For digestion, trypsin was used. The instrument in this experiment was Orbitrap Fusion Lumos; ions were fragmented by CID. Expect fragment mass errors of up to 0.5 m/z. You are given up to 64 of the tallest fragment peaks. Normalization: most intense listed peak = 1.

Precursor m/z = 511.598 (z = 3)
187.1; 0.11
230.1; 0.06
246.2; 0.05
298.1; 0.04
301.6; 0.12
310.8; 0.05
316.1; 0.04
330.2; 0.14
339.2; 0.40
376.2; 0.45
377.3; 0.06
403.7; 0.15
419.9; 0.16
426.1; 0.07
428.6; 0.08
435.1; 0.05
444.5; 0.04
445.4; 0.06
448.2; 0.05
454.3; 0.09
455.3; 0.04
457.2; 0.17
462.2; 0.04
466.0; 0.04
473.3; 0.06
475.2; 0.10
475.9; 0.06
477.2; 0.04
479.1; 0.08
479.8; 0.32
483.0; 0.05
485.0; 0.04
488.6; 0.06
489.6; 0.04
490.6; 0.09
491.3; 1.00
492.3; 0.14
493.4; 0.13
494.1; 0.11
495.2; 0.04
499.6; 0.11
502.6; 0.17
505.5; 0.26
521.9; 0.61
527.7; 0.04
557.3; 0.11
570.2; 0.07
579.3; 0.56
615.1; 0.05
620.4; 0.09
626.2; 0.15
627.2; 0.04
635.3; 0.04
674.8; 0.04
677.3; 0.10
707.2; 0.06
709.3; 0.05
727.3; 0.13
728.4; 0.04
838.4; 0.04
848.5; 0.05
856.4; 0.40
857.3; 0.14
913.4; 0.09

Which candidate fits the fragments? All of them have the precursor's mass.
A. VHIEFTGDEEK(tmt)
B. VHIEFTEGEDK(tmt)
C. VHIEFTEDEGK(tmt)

(B)
Series b and y, matched ions: 9 for A, 19 for B and 12 for C.

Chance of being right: 99%
Marked peaks: y1 (376.2) | y2 (491.3) | y2²⁺ (246.2) | y3 (620.4) | y4 (677.3) | y4²⁺ (339.2) | y5²⁺ (403.7) | y6²⁺ (454.3) | y7²⁺ (527.7) | b4 (479.1) | b5 (626.2) | b6 (727.3) | b7 (856.4) | b7²⁺ (428.6) | b8 (913.4) | b8²⁺ (457.2) | b9²⁺ (521.9) | b10²⁺ (579.3) | y2-H2O (473.3) | b7-H2O (838.4) | b7-H2O²⁺ (419.9) | y1+i (377.3) | y2+i (492.3) | b5+i (627.2) | b6+i (728.4) | b7+i (857.3)